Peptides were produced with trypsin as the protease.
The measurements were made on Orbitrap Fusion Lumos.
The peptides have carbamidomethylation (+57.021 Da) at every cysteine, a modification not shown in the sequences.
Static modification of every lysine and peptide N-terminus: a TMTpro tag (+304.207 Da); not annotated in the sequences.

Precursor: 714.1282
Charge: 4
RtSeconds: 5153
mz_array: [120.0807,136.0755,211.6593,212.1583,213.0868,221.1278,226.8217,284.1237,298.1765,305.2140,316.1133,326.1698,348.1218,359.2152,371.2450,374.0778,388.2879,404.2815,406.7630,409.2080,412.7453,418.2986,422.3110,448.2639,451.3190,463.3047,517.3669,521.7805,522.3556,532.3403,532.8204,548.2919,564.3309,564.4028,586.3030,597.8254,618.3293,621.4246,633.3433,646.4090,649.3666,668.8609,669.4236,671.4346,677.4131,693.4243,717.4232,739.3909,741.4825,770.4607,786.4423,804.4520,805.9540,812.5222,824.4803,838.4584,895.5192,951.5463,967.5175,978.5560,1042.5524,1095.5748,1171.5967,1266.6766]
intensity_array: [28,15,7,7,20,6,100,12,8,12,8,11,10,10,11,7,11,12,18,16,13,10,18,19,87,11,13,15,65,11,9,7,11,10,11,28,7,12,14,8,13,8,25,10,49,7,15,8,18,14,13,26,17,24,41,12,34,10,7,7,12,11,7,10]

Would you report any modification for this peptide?
Yes, the peptide carries oxidation on M7.

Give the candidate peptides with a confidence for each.
TGTLFAM[+15.9949]EQMGVAPDLTTFAK
Confidence: very strong
Competing matches: nothing close

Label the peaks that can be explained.
451.3190: y1; 522.3556: y2; 677.4131: b4; 824.4803: b5; 895.5192: b6; 120.0807: F immonium; 669.4236: y3; 305.2140: tag ion; 284.1237: int APD; 1042.5524: b7; 564.3309: b3; 326.1698: int PDL; 348.1218: int AM[+15.9949]E; 978.5560: b7-CH4SO; 1171.5967: b8